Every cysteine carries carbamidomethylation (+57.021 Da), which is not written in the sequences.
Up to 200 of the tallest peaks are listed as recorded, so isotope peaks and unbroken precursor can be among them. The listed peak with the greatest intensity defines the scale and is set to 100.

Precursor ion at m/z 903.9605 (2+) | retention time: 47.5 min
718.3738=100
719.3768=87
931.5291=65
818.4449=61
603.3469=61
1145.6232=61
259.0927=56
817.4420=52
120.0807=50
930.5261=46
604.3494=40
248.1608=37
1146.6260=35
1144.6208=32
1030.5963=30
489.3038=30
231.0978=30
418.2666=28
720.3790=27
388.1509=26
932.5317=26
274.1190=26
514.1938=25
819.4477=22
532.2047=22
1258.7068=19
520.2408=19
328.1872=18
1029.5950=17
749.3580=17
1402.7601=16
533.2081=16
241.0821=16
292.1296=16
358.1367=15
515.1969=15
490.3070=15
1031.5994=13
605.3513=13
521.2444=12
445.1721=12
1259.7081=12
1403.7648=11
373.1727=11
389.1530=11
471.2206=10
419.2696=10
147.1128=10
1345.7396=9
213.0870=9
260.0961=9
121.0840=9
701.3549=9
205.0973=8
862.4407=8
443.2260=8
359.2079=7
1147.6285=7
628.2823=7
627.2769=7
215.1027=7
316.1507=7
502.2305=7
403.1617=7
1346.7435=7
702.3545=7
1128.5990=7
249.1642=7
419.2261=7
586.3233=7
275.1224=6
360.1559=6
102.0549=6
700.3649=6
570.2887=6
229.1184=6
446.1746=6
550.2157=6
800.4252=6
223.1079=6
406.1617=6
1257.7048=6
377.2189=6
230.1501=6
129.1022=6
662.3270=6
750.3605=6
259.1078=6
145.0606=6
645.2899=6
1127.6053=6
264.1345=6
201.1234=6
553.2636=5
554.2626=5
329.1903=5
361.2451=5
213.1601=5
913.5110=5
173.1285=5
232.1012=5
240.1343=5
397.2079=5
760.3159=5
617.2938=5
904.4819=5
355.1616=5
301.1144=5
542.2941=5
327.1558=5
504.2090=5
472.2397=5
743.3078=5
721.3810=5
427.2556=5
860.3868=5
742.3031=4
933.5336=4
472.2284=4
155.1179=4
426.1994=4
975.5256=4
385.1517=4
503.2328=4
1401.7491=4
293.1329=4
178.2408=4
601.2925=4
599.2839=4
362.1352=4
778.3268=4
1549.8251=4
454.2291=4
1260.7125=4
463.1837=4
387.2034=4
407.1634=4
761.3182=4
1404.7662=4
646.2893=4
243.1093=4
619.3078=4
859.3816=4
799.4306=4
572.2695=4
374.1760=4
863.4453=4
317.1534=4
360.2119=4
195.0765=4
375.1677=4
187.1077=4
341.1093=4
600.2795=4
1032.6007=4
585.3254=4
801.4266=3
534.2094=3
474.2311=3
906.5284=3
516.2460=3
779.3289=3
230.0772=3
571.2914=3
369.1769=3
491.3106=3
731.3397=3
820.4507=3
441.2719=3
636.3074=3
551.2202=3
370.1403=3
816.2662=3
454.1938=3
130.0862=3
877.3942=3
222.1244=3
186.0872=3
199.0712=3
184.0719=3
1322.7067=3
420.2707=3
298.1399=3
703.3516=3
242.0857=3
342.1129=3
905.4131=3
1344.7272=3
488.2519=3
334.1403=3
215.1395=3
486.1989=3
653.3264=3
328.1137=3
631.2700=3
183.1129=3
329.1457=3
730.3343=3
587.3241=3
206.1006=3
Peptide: EEFGSIDVLVN(deam)NAGITK - 0.98
Modified residues: deamidation on N11; Formula: C79H127N19O29; Theoretical neutral mass: 1805.9047 Da; Share of listed intensity explained: 57%; Backbone bonds with an ion: 15 of 16; Protein: 3-oxoacyl-[acyl-carrier-protein] reductase (fabG, A0A2M8M3H7); Residues: 80-96; Order not fixed by the main ion series: none
Ion assignments: 102.05: a1; 120.08: imm(F); 121.08: imm(F)+i; 129.10: y1-H2O; 130.09: y1-NH3; 145.06: int GS; 147.11: y1; 173.13: int SI-CO; 183.11: int SI-H2O; 186.09: int NA; 187.11: int DV-CO; 201.12: int SI; 205.10: int FG; 206.10: int FG+i; 213.16: int VL; 215.10: int DV; 215.14: int IT; 229.12: int ID; 230.08: int N(deam)N; 230.15: y2-H2O; 231.10: a2; 232.10: a2+i; 241.08: b2-H2O; 242.09: b2-H2O+i; 243.11: int NAG; 248.16: y2; 249.16: y2+i; 259.09: b2; 260.10: b2+i; 274.12: int FGS-H2O; 275.12: int FGS-H2O+i; 292.13: int FGS; 293.13: int FGS+i; 298.14: int SID-H2O; 301.11: int N(deam)NA; 316.15: int SID; 328.19: int IDV; 329.15: int VN(deam)N; 329.19: int IDV+i; 334.14: int EFG; 358.14: int N(deam)NAG; 361.25: y3; 373.17: int GSID; 374.18: int GSID+i; 388.15: b3-H2O; 389.15: b3-H2O+i; 406.16: b3; 418.27: y4; 419.27: y4+i; 420.27: y4+2i; 427.26: int DVLV; 441.27: int IDVL; 445.17: b4-H2O; 446.17: b4-H2O+i; 463.18: b4; 489.30: y5; 490.31: y5+i; 491.31: y5+2i; 532.20: b5-H2O; 550.22: b5; 551.22: b5+i; 586.32: y6-NH3; 587.32: y6-NH3+i; 603.35: y6; 604.35: y6+i; 605.35: y6+2i; 645.29: b6-H2O; 646.29: b6-H2O+i; 700.36: y7-H2O; 718.37: y7; 719.38: y7+i; 720.38: y7+2i; 721.38: y7+3i; 760.32: b7-H2O; 761.32: b7-H2O+i; 778.33: b7; 779.33: b7+i; 799.43: y8-H2O; 817.44: y8; 859.38: b8-H2O; 877.39: b8; 930.53: y9; 1029.60: y10; 1127.61: y11-NH3; 1128.60: y11-NH3+i; 1144.62: y11; 1257.70: y12; 1344.73: y13; 1401.75: y14

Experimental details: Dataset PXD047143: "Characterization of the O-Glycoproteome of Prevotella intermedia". In terms of species, the sample is from Prevotella intermedia ATCC 25611 = DSM 20706. Sample details: strain: ATCC 25611. Proteins were proteolysed with trypsin. The fragmentation method was HCD, and the measurements were made on Orbitrap Fusion Lumos.